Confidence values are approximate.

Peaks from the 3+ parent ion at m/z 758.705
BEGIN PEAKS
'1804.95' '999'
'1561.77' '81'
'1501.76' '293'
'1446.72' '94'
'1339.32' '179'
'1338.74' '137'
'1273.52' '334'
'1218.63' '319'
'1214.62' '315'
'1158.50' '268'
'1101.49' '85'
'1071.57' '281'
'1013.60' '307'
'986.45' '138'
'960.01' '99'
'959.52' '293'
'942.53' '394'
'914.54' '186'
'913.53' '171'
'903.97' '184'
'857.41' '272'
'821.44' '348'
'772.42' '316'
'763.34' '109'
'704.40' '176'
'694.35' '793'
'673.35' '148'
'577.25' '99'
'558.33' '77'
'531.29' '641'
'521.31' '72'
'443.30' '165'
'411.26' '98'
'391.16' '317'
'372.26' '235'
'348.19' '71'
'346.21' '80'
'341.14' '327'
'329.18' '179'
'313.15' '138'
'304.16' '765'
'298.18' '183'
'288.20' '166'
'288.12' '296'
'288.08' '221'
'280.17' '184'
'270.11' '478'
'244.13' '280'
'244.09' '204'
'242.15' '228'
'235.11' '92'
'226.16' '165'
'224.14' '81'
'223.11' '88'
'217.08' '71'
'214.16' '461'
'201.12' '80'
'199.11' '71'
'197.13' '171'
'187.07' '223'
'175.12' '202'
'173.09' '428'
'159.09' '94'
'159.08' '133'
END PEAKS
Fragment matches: y3 346.21; y5 531.29; y6 694.35; y7 857.41; y8 986.45; y9 1101.49; y10 1158.50; y11 1273.52; b2 242.15; y2-NH3 201.12; y3-NH3 329.18; b2-H2O 224.14; b5-H2O 521.31; a2 214.16; IPS-H2O internal 280.17; DGD internal 288.08; IPS internal 298.18; IPSI internal 411.26
Suggested sequence: QIPSILSYVDGDEYYGQQAK (prob. 0.90)
Modifications: none | Theoretical neutral mass: 2273.0852 Da | Precursor neutral mass: 2273.093 Da | Stretches of unproven order: Q1-I2, P3-V9, G16-Q17, Q18-K20

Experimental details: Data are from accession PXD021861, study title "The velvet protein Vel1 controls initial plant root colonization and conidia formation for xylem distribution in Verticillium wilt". Origin (species): Verticillium dahliae JR2. For digestion, trypsin was used. Run on Q Exactive HF. Fragment m/z values are singly charged equivalents where a charge could be assigned, and as recorded otherwise.